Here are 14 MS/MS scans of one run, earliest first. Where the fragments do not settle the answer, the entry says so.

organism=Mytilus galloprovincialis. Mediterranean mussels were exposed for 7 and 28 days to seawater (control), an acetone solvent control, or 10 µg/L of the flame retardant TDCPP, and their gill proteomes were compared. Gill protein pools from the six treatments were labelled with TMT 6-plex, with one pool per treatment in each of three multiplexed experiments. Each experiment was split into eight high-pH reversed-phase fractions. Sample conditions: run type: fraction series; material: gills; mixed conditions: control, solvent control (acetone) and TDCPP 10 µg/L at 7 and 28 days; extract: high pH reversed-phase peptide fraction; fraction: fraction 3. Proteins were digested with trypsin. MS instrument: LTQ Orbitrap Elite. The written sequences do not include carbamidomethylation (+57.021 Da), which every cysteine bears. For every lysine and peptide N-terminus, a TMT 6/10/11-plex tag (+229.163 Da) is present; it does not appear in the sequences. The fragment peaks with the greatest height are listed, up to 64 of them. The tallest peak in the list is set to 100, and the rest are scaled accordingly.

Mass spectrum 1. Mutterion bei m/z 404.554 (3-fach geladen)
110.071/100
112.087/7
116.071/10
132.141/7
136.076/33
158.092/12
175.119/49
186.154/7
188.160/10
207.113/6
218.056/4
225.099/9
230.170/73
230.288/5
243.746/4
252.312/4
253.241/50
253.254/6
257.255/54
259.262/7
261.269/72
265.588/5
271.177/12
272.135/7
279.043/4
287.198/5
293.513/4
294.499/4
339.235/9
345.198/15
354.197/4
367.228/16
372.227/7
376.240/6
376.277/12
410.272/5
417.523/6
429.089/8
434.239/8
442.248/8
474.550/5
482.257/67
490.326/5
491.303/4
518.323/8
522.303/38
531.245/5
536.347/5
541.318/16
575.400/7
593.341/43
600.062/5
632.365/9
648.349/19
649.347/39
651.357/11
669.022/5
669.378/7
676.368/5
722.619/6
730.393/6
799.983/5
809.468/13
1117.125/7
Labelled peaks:
y1 +R 175.12
y4 +AYL 522.30
y5 +A 593.34
y6 +H 730.39
b1 +H 367.23
b2 +D 482.26
y1-NH3 158.09
y2-NH3 271.18
y3-NH3 434.24
a1 339.24
imm H 110.07
imm R-NH3 112.09
imm Y 136.08
whole tag 230.17
Suggested sequence: HDHAAYLR
ID confidence: 85%
Not ruled out: none close

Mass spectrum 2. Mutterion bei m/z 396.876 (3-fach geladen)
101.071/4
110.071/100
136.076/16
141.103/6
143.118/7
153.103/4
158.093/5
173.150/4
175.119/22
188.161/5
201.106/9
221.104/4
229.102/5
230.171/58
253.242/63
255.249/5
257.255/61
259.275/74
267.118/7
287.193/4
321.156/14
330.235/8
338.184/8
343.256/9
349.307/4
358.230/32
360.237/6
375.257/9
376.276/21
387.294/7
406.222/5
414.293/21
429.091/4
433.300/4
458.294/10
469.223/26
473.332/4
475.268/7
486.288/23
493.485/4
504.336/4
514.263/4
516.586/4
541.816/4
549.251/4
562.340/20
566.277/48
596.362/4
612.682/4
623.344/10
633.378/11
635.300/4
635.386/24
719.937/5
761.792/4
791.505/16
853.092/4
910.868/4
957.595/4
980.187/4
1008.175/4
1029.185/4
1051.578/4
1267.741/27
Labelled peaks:
y1 +R 175.12
y2 +Y 338.18
y3 +M 469.22
y4 +P 566.28
b1 +Q 358.23
b2 +Q 486.29
b3 +H 623.34
y1-NH3 158.09
y2-NH3 321.16
y4-NH3 549.25
a1 330.24
a2 458.29
imm Q 101.07
imm H 110.07
imm Y 136.08
whole tag 230.17
Suggested sequence: QQHPMYR
ID confidence: 90%
Not ruled out: none close

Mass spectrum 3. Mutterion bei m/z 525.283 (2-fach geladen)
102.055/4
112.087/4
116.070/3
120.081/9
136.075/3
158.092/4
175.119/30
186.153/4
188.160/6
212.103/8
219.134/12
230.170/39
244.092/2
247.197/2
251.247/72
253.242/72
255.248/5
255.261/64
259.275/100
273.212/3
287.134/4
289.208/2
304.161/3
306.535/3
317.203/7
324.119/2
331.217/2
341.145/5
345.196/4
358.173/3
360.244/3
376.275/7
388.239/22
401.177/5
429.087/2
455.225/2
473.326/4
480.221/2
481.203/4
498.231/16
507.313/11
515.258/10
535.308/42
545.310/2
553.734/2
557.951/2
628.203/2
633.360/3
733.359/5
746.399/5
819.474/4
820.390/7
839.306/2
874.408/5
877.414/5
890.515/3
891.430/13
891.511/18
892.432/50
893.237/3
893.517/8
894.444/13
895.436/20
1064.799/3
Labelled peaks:
y1 +R 175.12
y2 +E 304.16
y4 +PN 515.26
y6 +AF 733.36
b1 +S 317.20
b2 +A 388.24
b3 +F 535.31
b5 +PN 746.40
y1-NH3 158.09
y2-NH3 287.13
y3-NH3 401.18
y4-NH3 498.23
a1 289.21
a2 360.24
a3 507.31
PNE internal 341.15
imm E 102.06
imm R-NH3 112.09
imm F 120.08
whole tag 230.17
Suggested sequence: SAFPNER
ID confidence: 50%
Not ruled out: none close

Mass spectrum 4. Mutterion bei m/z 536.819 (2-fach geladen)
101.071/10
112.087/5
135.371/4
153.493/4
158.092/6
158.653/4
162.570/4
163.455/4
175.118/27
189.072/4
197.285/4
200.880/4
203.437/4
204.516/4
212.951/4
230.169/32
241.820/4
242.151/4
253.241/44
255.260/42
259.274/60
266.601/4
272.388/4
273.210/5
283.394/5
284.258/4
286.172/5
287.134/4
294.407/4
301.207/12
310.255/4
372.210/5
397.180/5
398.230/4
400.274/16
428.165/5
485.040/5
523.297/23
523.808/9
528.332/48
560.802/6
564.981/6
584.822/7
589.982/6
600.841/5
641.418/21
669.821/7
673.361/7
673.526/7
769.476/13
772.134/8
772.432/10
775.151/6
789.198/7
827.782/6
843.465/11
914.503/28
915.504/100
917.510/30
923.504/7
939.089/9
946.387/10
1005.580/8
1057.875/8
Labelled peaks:
y1 +R 175.12
y5 673.36
y6 +V 772.43
b1 +A 301.21
b2 +V 400.27
b3 +Q 528.33
b4 +L 641.42
b5 +Q 769.48
y1-NH3 158.09
y2-NH3 287.13
a1 273.21
imm Q 101.07
imm R-NH3 112.09
whole tag 230.17
Suggested sequence: AVQLQER
ID confidence: 85%
Not ruled out: none close

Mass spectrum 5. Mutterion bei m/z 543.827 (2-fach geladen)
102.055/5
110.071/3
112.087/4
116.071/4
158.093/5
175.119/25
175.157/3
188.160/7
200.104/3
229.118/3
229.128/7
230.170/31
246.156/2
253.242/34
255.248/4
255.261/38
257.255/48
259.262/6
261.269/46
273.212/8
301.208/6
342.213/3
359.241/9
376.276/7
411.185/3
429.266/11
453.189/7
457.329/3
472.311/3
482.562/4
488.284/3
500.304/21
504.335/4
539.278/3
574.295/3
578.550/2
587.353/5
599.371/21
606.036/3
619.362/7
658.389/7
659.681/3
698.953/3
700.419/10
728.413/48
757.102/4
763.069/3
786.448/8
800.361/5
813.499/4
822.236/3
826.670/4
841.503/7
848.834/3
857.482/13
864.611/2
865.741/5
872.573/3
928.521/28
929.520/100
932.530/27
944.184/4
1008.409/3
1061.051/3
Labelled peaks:
y1 +R 175.12
y2 +A 246.16
y3 +I 359.24
y4 +E 488.28
y6 +VA 658.39
y7 +Q 786.45
b1 +A 301.21
b2 +Q 429.27
b4 +VA 599.37
b5 +E 728.41
b6 +I 841.50
y1-NH3 158.09
y2-NH3 229.13
y3-NH3 342.21
a1 273.21
a5 700.42
a6 813.50
imm E 102.06
imm R-NH3 112.09
whole tag 230.17
Suggested sequence: AQVAEIAR
ID confidence: 20%
Not ruled out: AQVAEAIR (15%); AQAVEAIR (10%)

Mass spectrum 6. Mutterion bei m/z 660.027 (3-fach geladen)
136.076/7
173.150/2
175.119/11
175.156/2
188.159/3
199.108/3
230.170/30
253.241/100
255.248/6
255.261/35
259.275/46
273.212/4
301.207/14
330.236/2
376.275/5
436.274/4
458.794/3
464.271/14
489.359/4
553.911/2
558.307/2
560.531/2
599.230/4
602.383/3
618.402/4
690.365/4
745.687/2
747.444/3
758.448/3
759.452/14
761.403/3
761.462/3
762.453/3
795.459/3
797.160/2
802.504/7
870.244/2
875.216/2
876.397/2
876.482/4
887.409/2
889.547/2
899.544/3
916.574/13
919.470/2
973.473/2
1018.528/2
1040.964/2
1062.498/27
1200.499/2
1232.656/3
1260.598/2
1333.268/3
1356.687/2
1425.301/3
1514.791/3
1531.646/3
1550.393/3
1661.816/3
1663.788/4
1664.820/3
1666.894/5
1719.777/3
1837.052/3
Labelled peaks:
y1 +R 175.12
y6 916.57
y6(2+) 458.79
y12 1514.79
b1 +A 301.21
b2 +Y 464.27
b4 +PE 690.37
b5 +A 761.40
b8 +GED 1062.50
y3-NH3 602.38
y5-NH3 802.50
y6-NH3 899.54
a1 273.21
a2 436.27
PEAGED internal 599.23
imm Y 136.08
whole tag 230.17
Suggested sequence: AYPEAGEDPSLSKR
ID confidence: 85%
Not ruled out: none close

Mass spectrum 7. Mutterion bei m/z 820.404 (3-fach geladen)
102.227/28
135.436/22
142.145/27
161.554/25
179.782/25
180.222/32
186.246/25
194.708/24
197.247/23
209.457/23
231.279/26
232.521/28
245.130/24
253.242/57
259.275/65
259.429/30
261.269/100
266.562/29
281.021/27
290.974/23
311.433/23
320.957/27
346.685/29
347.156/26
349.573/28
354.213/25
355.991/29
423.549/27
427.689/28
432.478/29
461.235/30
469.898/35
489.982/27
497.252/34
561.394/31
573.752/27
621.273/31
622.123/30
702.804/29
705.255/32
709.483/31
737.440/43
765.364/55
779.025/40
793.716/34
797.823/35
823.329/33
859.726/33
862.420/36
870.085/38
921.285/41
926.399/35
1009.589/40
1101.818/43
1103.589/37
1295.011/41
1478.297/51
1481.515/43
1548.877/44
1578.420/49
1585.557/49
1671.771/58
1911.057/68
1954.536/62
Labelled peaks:
y4 737.44
b4 765.36
b5 +P 862.42
Suggested sequence: DEYQPNNAPFEGMPTYK
ID confidence: 50%
Not ruled out: none close

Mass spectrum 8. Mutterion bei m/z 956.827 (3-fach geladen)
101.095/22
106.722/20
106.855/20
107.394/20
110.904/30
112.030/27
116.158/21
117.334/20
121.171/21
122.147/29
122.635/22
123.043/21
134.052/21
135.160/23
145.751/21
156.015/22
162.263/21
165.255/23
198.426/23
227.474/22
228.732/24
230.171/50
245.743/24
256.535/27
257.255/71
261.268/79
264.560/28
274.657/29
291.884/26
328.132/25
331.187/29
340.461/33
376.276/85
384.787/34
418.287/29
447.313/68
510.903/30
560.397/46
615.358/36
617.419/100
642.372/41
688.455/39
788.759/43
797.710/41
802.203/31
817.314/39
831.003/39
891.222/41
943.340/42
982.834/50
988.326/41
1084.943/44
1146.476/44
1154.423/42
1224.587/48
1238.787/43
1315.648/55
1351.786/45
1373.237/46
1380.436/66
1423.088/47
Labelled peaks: none made
Suggested sequence: not identified

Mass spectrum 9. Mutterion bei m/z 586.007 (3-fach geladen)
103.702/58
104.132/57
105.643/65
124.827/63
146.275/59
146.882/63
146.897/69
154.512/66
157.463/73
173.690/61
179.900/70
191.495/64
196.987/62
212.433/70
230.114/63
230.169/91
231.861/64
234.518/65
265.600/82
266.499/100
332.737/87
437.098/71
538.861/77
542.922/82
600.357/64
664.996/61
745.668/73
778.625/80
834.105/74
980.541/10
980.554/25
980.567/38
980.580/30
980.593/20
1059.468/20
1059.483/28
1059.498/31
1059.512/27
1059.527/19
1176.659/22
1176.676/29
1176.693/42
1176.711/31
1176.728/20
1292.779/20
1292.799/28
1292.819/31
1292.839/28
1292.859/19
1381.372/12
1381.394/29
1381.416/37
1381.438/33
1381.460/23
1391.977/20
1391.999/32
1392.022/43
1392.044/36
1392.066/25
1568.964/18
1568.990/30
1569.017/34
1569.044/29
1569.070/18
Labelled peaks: none made
Suggested sequence: no peptide assigned

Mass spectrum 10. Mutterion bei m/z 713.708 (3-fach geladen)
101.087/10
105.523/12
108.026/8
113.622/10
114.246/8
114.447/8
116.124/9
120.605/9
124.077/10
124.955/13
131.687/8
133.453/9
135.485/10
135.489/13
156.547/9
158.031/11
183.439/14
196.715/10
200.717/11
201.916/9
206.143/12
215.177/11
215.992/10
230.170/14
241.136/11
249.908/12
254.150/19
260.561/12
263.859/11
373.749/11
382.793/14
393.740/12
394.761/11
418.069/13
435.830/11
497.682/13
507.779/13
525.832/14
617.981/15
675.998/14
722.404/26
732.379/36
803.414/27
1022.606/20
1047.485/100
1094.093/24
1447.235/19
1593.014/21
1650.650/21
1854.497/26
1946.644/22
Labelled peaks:
y4 722.40
b4 732.38
b5 +A 803.41
b7 +ED 1047.49
whole tag 230.17
Suggested sequence: MIEEAEDVASITMNK
ID confidence: 75%
Not ruled out: none close

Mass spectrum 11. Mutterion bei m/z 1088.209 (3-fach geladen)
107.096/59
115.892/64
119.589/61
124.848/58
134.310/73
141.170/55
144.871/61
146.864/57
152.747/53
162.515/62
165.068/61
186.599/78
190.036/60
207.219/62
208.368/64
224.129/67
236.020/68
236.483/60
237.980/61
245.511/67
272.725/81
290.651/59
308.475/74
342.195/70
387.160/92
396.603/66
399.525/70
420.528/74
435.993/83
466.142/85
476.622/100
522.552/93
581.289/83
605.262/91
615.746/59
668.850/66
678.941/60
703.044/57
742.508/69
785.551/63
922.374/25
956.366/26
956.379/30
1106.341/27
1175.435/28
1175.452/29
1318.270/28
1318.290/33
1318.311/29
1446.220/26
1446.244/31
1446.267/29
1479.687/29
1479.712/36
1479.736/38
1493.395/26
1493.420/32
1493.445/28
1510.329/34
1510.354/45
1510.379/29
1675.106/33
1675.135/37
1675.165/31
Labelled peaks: none made
Suggested sequence: not identified

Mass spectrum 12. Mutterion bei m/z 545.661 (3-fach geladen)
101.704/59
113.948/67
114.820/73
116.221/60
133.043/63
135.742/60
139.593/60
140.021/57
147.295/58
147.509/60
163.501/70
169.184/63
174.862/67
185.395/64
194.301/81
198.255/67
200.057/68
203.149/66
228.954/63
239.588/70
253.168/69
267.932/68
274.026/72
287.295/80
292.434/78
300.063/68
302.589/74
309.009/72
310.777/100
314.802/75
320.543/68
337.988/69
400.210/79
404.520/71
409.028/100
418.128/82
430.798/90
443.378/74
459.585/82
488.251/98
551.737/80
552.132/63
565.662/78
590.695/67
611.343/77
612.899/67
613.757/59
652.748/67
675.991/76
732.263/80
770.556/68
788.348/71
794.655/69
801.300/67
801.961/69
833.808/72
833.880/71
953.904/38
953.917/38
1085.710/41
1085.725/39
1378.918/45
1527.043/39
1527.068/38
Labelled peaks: none made
Suggested sequence: no peptide assigned

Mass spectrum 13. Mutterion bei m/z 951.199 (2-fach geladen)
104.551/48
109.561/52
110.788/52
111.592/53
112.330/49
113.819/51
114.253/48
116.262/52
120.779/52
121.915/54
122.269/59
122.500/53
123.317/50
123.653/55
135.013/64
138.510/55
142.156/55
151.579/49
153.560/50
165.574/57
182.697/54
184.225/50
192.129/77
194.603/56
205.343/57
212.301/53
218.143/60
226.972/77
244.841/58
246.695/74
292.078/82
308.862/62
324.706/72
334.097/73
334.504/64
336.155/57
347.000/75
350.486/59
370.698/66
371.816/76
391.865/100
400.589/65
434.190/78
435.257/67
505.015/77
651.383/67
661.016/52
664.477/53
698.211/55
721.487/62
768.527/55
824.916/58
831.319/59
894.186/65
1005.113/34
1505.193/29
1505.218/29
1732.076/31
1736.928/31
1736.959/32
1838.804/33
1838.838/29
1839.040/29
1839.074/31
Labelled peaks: none made
Suggested sequence: no reliable match

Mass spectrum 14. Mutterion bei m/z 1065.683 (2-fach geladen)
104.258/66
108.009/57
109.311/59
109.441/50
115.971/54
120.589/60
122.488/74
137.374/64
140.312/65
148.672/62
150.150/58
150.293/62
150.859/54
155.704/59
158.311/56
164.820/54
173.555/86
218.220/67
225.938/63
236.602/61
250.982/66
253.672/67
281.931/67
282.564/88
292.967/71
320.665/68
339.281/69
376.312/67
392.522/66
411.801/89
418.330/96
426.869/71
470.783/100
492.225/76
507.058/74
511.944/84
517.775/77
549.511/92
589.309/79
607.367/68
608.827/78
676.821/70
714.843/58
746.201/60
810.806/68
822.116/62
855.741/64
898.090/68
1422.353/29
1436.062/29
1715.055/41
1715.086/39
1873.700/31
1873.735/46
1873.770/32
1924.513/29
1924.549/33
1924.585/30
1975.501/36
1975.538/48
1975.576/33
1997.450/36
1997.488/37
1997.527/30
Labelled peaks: none made
Suggested sequence: unassigned